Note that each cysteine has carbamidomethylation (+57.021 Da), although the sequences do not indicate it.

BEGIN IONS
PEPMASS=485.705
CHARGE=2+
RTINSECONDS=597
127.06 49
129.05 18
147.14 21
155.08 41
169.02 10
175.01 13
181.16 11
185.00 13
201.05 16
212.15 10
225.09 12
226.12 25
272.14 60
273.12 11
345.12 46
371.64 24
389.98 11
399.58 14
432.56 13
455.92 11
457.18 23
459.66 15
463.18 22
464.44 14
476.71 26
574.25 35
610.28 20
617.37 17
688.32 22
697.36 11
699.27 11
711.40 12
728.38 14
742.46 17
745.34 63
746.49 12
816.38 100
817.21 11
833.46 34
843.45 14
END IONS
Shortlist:
1. GPAGNNDCR[Label:13C(6)15N(4)]	high
Formula: C29[13C]6H57N11[15N]4O15S
Calculated monoisotopic mass: 969.3962 Da
Source protein: Serine/arginine-rich splicing factor 1 (SRSF1, Q07955)
Protein positions: 9-17
Species: Homo sapiens
Stretches of unproven order: N6-D7
Annotated peaks:
a2: 127.06
b2: 155.08
y1: 185.00
b3: 226.12
y2: 345.12
y8²⁺: 457.18
prec-H2O²⁺: 476.71
y4: 574.25
y5: 688.32
y6: 745.34
y6+i: 746.49
y7: 816.38
y7+i: 817.21

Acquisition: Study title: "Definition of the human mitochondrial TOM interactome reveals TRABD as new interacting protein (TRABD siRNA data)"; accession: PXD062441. Sample source (organism): Homo sapiens. The sample: strain: HEK293 Flp-In T-REx; material: whole cell lysate; medium: SILAC DMEM high glucose with 10% dialyzed FBS; time: 72 h after siRNA transfection; silac mix: TRABD siRNA versus non-targeting siRNA. enzyme=trypsin. Peptides were fragmented with HCD and the spectra were recorded on Orbitrap Ascend. Expect fragment mass errors of up to 0.5 m/z.